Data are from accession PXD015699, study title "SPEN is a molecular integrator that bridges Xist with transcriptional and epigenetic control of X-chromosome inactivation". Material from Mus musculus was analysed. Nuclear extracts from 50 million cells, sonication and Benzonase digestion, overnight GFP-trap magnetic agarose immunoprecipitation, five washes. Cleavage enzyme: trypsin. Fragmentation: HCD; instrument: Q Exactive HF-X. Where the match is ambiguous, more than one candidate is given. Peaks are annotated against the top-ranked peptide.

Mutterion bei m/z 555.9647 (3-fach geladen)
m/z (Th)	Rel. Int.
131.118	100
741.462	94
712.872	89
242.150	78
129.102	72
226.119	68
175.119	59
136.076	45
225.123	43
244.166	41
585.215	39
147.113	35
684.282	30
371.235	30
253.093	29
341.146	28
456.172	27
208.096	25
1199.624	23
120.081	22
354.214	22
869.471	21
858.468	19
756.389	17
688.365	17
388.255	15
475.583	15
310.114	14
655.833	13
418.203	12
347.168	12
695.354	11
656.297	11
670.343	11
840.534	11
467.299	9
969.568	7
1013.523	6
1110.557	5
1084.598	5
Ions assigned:
- y1-H2O, 129.102
- y1, 147.113
- b2-NH3, 225.123
- b2, 242.150
- int(PQD), 341.146
- int(PQK), 354.214
- y6 2+, 371.235
- y3, 388.255
- int(PQDD), 456.172
- int(PQKL), 467.299
- y12 3+, 475.583
- int(PQDDE), 585.215
- y11-NH3 2+, 655.833
- int(PQDDEV), 684.282
- y12 2+, 712.872
- y6, 741.462
- y7, 840.534
- y8, 969.568
- y9, 1084.598
- y10, 1199.624
Best candidate: LQPQDDEVPQKLQK (prob. 99%)
Modifications: none
Molecular formula: C72H120N20O25
Calculated monoisotopic mass: 1664.8733 Da
Error: -0.6 ppm
Cleavages seen: 8 of 13
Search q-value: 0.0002
Taxon: Mus musculus